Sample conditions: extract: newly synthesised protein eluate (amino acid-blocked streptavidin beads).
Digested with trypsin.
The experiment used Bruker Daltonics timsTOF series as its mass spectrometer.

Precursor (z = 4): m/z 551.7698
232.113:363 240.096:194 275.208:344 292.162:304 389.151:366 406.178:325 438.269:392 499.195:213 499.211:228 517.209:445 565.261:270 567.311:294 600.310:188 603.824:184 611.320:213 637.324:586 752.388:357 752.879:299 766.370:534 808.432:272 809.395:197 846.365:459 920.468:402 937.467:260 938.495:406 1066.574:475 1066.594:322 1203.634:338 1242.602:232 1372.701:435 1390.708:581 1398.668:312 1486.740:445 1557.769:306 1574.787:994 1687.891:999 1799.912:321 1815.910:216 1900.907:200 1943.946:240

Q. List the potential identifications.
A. C(cam)VEQLANWHKELEEYKK
Confidence in the match: highly likely, 90%
Not ruled out: none

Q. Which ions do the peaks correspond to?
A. 275.21 y2; 438.27 y3; 567.31 y4; 938.50 y7; 1066.57 y8; 1203.63 y9; 752.39 y11++; 1574.79 y12; 1687.89 y13; 1815.91 y14; 389.15 b3; 517.21 b4; 920.47 y7-H2O; 1372.70 y10-NH3; 1486.74 y11-NH3; 1557.77 y12-NH3; 499.20 b4-H2O; 232.11 a2